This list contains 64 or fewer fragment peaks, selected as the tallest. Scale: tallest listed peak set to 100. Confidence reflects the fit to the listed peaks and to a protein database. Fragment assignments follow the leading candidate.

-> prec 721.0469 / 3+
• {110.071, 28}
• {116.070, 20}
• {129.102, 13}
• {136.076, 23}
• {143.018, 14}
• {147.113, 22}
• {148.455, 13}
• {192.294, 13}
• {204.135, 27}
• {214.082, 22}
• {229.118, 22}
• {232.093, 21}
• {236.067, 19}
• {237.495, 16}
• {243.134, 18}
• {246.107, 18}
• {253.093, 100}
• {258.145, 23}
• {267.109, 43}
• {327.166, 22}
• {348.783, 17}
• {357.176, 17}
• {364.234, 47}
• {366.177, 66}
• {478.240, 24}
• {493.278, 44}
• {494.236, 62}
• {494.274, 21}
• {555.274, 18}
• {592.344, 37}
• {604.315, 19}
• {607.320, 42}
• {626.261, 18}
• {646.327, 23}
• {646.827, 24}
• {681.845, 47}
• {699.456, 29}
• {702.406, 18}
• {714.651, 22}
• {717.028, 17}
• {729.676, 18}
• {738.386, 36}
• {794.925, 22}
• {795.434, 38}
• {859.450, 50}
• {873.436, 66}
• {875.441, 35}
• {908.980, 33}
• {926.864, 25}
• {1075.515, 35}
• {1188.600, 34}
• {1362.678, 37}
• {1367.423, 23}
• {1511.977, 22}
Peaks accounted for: y1 147.113; y6 699.456; y13 2+ 646.327; y14 1362.678; y14 2+ 681.845; y15 2+ 738.386; y16 2+ 794.925; y17 2+ 859.450; y18 2+ 908.980; b3 232.093; y1-H2O 129.102; b3-H2O 214.082; b4-H2O 327.166; b6-H2O 555.274; internal-GSI 258.145; y13 2+ M+1 646.827; y16 2+ M+1 795.434
Putative peptide: SGSIVELIAGGGSSC[Carbamidomethyl]SPVLSRK
Est. probability: 90%
Runners-up: none
Modifications: carbamidomethylation on C15
Molecular formula: C90H157N27O32S
Calculated mass: 2160.1209 Da
Share of listed intensity explained: 30%
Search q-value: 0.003
Measured neutral mass: 2160.119 Da
Stretches of unproven order: S1-S3, G10-S16, P17-R21

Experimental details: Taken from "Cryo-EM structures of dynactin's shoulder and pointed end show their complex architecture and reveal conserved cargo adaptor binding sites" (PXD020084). The sample analysed here came from Homo sapiens. Structural study of the dynactin complex combining cryo-EM with crosslinking mass spectrometry to build models of the shoulder and pointed end. Purified dynactin was crosslinked with BS3, digested, and crosslinked peptides were enriched by strong cation exchange and size exclusion chromatography fractionation before LC-MS/MS; crosslinks support subunit assignment. Conditions of this sample: run type: fraction series; material: purified dynactin complex from brain; treatment: BS3 crosslinking; dose: 1.5 mM BS3; time: 2 hours crosslinking at 4 °C; extract: strong cation exchange crosslink enrichment; fraction: SCX fractions 16-17. Enzymatic digestion was performed using trypsin. Instrument = Orbitrap Fusion Lumos.